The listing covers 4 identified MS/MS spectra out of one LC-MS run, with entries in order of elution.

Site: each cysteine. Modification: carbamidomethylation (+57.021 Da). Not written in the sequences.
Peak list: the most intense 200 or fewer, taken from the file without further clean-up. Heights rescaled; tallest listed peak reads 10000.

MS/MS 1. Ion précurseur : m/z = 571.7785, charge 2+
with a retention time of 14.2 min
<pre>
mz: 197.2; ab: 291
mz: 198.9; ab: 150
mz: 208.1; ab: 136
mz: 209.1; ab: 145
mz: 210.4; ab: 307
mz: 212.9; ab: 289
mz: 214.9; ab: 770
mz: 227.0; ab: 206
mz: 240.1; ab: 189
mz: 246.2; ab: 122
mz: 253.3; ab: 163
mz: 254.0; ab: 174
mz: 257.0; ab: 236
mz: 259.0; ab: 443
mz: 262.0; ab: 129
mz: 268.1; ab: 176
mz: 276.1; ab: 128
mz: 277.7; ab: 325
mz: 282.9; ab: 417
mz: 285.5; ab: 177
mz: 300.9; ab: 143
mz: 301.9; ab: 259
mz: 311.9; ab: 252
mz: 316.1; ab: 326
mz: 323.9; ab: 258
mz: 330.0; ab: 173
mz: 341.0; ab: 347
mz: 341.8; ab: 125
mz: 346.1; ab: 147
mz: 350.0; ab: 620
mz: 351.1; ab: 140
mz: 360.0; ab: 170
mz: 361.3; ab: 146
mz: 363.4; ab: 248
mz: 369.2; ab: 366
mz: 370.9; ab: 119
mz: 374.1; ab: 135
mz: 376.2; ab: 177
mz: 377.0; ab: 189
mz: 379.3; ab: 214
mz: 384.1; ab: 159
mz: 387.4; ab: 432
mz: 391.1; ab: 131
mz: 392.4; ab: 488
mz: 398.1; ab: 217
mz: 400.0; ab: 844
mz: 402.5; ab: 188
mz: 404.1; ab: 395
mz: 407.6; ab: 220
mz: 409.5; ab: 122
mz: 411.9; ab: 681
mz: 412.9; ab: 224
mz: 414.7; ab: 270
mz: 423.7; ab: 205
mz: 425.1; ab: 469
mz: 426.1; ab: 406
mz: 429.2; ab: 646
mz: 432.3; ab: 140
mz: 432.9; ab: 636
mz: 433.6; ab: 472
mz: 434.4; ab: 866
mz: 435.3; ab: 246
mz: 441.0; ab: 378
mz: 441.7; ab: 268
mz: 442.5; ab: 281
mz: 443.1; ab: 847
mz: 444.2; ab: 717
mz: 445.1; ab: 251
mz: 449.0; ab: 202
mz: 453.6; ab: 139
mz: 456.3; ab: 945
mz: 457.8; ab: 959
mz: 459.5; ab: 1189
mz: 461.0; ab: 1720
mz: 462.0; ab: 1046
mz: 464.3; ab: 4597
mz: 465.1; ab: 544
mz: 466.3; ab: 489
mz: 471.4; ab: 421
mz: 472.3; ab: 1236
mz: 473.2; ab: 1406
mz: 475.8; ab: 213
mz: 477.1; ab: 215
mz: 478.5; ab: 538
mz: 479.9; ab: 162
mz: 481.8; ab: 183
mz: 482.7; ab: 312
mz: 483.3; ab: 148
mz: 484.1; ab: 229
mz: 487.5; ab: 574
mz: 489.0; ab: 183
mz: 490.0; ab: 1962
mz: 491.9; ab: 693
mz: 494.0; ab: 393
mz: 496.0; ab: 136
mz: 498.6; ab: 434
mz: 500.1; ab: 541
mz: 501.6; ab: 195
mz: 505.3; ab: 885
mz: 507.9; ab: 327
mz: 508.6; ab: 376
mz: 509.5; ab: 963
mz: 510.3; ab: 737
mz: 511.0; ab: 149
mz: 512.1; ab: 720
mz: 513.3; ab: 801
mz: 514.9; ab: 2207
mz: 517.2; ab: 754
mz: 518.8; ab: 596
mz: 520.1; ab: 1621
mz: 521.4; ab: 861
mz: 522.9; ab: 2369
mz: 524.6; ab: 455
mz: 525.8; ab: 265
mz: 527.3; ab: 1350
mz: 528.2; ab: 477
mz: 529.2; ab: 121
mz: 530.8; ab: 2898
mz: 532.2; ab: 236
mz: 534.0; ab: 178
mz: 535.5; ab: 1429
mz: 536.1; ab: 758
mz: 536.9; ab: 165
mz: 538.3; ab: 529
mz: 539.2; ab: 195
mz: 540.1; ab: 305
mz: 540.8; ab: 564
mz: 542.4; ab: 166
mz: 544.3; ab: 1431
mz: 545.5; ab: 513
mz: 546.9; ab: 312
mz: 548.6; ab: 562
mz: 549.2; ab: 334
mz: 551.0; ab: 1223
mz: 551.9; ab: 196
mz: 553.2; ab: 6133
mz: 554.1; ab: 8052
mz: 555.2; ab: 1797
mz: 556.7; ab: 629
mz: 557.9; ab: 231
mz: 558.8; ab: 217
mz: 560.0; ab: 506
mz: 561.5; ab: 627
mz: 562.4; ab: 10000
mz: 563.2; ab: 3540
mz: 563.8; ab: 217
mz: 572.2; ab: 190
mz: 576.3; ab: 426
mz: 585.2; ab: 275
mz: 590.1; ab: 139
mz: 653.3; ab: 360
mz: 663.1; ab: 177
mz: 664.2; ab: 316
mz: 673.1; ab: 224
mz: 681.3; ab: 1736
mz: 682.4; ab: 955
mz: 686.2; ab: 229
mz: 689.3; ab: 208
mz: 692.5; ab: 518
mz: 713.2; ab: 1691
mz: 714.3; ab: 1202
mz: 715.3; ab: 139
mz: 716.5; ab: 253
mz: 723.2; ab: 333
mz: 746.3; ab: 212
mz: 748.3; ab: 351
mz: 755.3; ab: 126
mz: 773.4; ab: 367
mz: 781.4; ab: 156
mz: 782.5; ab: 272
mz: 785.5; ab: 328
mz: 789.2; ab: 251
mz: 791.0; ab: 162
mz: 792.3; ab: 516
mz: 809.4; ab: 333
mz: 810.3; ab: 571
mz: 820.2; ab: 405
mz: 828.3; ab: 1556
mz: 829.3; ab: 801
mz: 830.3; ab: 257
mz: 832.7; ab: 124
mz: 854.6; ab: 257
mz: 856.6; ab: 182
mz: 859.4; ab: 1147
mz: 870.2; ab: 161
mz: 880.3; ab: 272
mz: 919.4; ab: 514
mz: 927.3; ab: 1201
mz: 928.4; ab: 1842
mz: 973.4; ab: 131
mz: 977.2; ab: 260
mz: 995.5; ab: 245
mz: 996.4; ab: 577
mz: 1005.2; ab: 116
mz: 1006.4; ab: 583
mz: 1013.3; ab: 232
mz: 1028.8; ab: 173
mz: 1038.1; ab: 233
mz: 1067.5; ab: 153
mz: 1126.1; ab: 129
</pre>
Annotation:
mz,ion
576.3,y5
713.2,y6 +H
828.3,y7 +D
927.3,y8 +V
464.3,y8^2+
514.9,y9^2+ +T
429.2,b4
681.3,b6 +HD
809.4,b7 +Q
259.0,y2-NH3
316.1,y3-NH3
443.1,y4-H2O
810.3,y7-H2O
792.3,b7-NH3
562.4,precursor-H2O^2+
682.4,b6 isotope
829.3,y7 isotope
Possible identities:
1. LTVDHDQGEK selected as M+1 - 0.99
Theoretical neutral mass: 1140.5411 Da

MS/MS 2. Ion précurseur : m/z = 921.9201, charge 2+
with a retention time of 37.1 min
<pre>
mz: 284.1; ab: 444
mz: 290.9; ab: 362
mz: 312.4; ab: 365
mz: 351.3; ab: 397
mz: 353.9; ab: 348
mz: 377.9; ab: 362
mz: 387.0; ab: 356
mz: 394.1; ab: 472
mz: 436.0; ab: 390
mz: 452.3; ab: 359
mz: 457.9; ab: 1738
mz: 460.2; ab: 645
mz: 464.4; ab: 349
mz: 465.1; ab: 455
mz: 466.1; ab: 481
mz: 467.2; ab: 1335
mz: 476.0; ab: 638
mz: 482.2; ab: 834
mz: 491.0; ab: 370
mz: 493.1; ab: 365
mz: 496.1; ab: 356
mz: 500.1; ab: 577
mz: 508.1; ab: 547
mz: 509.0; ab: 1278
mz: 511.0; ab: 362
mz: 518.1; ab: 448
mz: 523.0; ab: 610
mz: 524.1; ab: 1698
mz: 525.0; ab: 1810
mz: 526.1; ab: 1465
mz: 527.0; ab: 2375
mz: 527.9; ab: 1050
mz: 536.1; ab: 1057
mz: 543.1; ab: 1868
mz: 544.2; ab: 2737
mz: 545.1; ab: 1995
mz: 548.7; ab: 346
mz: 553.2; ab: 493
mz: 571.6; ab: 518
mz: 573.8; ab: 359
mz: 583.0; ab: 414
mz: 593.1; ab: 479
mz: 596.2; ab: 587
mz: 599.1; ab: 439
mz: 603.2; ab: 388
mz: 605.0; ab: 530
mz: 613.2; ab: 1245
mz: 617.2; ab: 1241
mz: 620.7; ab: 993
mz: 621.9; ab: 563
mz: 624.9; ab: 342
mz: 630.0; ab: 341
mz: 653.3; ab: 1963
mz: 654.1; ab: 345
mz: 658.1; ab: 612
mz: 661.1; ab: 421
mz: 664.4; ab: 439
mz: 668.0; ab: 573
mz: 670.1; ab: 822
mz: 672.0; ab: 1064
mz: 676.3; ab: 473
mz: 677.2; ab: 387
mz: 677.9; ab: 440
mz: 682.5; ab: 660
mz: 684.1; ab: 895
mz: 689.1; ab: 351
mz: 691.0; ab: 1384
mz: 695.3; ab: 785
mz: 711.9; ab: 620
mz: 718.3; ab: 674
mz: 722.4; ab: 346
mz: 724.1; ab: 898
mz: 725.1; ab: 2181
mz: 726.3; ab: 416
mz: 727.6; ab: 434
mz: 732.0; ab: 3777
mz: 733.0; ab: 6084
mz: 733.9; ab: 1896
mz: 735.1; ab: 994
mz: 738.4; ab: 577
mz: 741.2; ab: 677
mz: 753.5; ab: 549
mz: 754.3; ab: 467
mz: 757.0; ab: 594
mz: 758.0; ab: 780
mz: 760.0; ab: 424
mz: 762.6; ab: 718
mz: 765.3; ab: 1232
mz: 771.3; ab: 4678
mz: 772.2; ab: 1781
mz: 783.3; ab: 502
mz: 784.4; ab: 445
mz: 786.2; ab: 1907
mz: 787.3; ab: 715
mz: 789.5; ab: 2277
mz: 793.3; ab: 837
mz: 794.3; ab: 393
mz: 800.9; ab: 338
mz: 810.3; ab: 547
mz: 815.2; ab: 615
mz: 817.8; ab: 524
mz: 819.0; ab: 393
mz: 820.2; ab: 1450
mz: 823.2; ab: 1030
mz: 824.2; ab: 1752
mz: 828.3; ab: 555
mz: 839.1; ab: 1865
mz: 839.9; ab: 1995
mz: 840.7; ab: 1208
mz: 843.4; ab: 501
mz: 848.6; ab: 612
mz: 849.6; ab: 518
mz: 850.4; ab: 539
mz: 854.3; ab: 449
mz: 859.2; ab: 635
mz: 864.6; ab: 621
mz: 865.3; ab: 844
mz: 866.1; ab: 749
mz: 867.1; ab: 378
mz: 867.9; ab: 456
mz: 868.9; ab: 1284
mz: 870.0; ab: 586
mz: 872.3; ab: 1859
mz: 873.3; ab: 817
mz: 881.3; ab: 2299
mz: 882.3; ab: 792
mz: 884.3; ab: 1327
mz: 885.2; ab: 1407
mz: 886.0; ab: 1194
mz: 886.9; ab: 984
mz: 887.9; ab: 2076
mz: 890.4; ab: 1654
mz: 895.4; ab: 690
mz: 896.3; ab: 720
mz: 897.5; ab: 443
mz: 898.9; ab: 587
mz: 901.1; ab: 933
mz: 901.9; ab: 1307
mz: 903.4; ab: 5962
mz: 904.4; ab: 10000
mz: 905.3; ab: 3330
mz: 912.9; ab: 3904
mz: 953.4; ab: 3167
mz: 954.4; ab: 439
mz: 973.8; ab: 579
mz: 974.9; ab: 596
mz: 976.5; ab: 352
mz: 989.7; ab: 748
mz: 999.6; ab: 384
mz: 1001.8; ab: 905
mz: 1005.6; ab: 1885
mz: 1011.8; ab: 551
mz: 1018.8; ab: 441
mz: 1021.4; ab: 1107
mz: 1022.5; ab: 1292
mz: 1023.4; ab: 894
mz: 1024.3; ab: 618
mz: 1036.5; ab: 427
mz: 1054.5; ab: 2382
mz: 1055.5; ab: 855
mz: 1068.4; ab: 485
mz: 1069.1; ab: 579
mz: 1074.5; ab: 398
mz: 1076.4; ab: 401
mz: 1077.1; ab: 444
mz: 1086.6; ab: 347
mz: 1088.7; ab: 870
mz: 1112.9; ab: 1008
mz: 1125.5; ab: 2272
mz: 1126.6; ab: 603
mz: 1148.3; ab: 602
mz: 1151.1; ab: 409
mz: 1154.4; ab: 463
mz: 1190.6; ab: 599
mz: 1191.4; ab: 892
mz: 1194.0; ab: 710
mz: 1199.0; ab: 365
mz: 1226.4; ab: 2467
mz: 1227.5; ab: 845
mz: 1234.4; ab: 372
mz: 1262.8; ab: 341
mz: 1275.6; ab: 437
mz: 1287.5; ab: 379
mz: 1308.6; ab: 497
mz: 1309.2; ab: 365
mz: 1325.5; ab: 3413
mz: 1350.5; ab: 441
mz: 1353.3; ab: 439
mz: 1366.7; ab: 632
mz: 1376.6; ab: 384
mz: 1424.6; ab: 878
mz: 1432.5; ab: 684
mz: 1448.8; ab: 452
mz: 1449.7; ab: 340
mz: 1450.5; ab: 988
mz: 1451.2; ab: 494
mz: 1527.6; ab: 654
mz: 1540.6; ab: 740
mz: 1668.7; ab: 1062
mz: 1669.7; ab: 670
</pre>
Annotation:
mz,ion
467.2,y3 +YER
596.2,y4 +E
653.3,y5 +G
896.3,y7 +NE
953.4,y8 +G
1054.5,y9 +T
1125.5,y10 +A
1226.4,y11 +T
1325.5,y12 +V
1424.6,y13 +V
617.2,b6
718.3,b7 +T
789.5,b8 +A
890.4,b9 +T
1190.6,b12 +GNE
1376.6,b14 +GE
1668.7,b16 +YE
765.3,y6-NH3
1308.6,y12-NH3
500.1,b5-H2O
771.3,b8-H2O
872.3,b9-H2O
912.9,precursor-H2O^2+
772.2,b8-H2O isotope
873.3,b9-H2O isotope
897.5,y7 isotope
954.4,y8 isotope
1055.5,y9 isotope
1126.6,y10 isotope
1227.5,y11 isotope
1669.7,b16 isotope
Possible identities:
1. STETVVTATGNEGEYER - 0.99
Theoretical neutral mass: 1841.8279 Da

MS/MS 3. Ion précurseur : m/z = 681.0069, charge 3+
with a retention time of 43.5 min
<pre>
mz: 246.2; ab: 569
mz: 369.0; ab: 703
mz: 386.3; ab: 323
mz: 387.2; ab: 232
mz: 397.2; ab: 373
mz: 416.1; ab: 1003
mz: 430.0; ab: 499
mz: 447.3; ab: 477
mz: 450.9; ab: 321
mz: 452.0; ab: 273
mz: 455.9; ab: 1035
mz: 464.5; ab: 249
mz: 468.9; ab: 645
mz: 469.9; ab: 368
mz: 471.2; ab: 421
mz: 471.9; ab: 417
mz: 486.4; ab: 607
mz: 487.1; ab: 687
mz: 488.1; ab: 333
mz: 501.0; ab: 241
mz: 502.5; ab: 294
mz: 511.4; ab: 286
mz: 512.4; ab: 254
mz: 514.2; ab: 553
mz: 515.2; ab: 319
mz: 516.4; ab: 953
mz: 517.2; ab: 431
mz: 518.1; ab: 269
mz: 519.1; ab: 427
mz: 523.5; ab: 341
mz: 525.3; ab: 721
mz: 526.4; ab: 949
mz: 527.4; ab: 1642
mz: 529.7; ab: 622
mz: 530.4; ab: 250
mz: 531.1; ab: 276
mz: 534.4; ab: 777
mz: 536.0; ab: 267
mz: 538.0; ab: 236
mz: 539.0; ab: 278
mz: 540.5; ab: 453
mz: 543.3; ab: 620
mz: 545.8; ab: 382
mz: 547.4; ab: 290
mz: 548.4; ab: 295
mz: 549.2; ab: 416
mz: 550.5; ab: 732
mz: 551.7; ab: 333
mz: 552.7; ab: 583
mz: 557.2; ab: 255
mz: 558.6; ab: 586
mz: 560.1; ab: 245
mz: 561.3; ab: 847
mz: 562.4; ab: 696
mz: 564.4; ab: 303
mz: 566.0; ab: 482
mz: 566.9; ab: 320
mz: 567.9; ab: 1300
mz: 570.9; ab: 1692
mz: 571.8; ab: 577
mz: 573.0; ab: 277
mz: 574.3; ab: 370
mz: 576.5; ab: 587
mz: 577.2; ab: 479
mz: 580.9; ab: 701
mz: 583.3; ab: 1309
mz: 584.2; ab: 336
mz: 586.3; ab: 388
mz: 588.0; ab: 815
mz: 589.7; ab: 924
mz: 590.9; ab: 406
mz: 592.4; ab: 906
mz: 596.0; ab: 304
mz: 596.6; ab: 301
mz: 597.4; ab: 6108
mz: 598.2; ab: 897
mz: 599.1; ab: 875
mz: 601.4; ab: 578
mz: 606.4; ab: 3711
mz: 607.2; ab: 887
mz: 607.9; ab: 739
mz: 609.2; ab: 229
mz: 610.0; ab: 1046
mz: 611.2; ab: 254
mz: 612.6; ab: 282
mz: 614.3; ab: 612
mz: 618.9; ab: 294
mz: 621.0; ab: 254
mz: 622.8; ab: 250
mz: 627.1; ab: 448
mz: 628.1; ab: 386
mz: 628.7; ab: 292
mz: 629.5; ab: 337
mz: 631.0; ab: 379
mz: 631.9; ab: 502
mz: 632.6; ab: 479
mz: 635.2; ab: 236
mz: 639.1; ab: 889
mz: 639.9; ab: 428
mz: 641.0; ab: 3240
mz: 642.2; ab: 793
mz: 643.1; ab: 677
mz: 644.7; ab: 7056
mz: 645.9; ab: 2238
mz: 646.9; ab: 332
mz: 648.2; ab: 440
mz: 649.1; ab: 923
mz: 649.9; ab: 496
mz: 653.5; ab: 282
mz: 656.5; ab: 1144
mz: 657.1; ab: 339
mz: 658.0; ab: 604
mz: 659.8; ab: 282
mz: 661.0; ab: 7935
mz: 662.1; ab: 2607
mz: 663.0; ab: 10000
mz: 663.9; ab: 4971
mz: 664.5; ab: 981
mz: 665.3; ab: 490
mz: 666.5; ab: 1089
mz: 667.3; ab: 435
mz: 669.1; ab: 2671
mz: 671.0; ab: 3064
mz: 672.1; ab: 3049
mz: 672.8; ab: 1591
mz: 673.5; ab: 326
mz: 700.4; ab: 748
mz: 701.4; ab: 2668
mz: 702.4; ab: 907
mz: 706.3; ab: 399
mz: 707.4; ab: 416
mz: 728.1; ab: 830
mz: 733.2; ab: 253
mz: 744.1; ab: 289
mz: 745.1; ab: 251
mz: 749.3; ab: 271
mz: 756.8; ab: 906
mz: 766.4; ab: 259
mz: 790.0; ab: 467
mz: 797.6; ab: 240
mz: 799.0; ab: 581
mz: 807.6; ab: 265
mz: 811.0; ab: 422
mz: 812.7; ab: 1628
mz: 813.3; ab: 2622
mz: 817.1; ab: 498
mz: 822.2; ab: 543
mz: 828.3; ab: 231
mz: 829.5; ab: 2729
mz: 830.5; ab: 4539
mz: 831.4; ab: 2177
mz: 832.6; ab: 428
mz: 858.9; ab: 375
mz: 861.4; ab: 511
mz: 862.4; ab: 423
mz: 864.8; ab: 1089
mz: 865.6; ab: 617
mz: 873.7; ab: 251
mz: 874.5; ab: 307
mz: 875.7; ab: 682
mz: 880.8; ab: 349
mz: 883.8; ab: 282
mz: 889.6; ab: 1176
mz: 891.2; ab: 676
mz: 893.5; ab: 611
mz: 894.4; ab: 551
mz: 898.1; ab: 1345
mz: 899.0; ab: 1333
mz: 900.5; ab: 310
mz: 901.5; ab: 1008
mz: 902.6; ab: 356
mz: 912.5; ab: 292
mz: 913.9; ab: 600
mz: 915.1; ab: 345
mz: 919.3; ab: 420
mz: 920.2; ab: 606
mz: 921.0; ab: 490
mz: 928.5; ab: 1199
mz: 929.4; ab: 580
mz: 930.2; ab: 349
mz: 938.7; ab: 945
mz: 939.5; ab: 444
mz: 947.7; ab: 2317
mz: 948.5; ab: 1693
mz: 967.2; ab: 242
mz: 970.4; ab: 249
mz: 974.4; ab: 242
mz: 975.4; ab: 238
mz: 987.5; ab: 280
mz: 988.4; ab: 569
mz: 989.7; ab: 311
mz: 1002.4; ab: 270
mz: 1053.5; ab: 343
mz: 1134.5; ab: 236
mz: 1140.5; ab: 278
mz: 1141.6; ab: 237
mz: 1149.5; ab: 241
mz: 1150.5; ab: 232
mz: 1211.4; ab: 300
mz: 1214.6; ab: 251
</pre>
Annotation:
mz,ion
246.2,y2 +VK
701.4,y7
830.5,y8 +E
901.5,y9 +A
386.3,b4
893.5,b9
1053.5,b10 +C
527.4,b10^2+
1140.5,b11 +S
570.9,b11^2+
606.4,b12^2+ +A
671.0,b13^2+ +E
756.8,b15^2+ +N(deam)G
597.4,b12-H2O^2+
889.6,b18-H2O^2+
416.1,y4 or y8^2+
813.3,b16^2+ or y8-NH3
702.4,y7 isotope
831.4,y8 isotope
902.6,y9 isotope
1141.6,b11 isotope
Possible identities:
1. AINSAHVEACSAEN(deam)GIGLVK - 0.95
Theoretical neutral mass: 2039.9946 Da

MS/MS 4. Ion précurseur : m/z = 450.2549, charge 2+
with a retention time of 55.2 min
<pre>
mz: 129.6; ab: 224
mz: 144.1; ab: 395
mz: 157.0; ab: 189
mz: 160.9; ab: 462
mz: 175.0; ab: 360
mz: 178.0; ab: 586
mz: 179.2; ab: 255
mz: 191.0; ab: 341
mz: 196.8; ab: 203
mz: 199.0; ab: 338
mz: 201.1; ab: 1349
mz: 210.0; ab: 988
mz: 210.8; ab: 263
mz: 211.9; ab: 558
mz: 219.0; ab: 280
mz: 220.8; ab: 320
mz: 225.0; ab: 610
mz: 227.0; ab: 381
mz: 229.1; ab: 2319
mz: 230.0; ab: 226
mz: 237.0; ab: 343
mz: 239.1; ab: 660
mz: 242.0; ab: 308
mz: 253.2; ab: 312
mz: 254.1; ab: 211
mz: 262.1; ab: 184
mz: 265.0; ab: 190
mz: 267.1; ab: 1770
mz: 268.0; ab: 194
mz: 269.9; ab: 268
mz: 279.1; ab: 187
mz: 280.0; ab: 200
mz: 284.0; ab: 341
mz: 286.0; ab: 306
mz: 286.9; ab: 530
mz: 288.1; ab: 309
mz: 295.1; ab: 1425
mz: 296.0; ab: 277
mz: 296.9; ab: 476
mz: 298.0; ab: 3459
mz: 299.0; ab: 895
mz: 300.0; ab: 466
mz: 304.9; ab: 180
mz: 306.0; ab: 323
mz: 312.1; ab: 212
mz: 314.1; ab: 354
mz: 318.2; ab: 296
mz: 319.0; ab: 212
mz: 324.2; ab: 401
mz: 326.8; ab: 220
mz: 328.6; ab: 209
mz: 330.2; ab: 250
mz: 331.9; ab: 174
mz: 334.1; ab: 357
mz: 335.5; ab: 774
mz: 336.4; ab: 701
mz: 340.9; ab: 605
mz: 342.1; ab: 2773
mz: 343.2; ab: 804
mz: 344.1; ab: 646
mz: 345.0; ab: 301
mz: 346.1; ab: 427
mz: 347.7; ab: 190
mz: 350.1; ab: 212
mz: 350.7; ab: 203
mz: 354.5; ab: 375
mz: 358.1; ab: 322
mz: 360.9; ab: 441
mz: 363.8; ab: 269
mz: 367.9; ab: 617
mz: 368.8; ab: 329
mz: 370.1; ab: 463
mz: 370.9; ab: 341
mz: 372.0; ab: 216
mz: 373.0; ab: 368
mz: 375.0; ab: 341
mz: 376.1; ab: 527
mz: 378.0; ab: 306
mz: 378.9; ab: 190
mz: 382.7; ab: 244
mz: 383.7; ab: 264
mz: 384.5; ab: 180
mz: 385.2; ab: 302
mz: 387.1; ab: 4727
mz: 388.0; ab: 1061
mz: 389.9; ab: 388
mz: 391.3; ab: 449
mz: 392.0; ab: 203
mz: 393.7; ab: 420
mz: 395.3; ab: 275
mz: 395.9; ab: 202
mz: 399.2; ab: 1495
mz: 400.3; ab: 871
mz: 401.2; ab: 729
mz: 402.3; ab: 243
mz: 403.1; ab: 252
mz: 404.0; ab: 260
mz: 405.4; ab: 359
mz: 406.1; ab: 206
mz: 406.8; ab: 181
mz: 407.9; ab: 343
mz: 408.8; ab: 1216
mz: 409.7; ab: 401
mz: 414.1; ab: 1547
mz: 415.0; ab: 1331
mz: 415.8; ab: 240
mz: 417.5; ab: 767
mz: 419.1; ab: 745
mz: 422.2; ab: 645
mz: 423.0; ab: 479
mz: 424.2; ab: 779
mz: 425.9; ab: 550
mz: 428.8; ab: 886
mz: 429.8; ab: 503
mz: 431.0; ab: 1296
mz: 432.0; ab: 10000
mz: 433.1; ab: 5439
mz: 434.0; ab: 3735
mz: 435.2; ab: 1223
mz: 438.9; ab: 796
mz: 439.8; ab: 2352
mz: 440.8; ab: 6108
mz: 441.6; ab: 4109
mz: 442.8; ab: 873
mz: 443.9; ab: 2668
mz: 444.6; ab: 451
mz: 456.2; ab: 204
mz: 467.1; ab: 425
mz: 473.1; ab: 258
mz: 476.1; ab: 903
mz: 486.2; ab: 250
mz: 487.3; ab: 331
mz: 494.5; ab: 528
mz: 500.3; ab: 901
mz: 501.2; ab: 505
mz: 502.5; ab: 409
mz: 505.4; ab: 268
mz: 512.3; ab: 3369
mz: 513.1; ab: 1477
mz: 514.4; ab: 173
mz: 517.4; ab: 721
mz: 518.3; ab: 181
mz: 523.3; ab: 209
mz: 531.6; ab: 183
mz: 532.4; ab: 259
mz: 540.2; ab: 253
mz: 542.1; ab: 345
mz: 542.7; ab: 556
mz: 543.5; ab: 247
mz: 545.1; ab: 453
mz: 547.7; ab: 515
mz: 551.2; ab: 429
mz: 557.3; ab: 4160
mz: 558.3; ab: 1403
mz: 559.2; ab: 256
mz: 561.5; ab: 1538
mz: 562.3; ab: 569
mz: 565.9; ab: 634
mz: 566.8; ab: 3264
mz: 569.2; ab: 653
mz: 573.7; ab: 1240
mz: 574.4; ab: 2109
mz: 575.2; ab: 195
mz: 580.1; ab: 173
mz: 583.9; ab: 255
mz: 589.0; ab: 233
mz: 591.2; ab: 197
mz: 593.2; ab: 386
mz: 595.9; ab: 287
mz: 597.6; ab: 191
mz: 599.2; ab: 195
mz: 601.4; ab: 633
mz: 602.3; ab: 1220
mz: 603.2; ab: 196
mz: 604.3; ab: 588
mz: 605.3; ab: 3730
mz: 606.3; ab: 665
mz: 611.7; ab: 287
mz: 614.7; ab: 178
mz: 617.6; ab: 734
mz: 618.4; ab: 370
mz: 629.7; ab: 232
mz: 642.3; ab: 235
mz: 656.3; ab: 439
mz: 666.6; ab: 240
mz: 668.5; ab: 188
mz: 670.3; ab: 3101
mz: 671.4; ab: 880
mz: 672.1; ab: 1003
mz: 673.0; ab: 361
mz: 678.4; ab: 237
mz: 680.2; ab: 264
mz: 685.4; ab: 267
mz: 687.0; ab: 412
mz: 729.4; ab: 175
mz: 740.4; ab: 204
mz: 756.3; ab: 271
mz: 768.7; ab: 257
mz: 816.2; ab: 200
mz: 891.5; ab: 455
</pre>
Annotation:
mz,ion
387.1,y3 +PDR
500.3,y4 +I
557.3,y5 +G
670.3,y6 +L
229.1,b2 +DL
342.1,b3 +L
399.2,b4 +G
512.3,b5 +I
201.1,a2
440.8,precursor-H2O^2+
388.0,y3 isotope
513.1,b5 isotope
558.3,y5 isotope
671.4,y6 isotope
Possible identities:
1. DLLGIPDR selected as M+1 - 0.95
Theoretical neutral mass: 897.4920 Da

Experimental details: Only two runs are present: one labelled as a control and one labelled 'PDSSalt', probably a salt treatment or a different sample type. Protein digestion was performed with trypsin. The fragments were produced by CID. Low-resolution MS/MS; allow 0.5 m/z on fragment masses.